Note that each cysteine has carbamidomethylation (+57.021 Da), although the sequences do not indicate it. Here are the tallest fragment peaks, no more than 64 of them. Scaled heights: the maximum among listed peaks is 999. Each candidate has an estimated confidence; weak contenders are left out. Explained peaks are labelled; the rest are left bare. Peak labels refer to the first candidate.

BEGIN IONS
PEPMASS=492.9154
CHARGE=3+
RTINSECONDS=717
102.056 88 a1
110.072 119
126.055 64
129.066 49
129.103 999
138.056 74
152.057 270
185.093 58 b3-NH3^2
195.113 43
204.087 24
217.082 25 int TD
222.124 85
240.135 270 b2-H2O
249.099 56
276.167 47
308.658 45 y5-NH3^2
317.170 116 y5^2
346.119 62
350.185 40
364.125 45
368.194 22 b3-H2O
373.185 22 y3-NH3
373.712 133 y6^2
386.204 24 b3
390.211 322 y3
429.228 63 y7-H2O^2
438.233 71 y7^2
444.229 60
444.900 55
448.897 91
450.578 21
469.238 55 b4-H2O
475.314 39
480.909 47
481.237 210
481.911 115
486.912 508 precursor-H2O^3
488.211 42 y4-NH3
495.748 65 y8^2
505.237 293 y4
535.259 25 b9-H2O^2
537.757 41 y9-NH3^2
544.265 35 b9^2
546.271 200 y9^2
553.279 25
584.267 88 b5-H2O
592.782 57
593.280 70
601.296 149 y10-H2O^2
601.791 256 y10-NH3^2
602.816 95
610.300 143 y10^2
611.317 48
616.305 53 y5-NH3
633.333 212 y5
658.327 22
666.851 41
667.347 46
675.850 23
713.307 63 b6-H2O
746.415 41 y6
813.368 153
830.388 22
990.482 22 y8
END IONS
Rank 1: EKQTDEIKDTRN
Chance of being right: 0.99
Mods: none
Formula: C59H101N19O25
Mass error: +1.9 ppm
Matched intensity: 52%
Source protein: Alpha-S1-casein (CSN1S1, P47710)
Observed mass: 1475.724 Da
Residues the ladder does not order: E1-K2, T10-N12

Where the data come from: Sample source (organism): Homo sapiens. Breast milk peptide extracts analysed by HPLC-high resolution MS/MS on a Q Exactive instrument; peptides matched to bovine milk proteins. The sample: material: breast milk. Spectra were acquired by HCD fragmentation.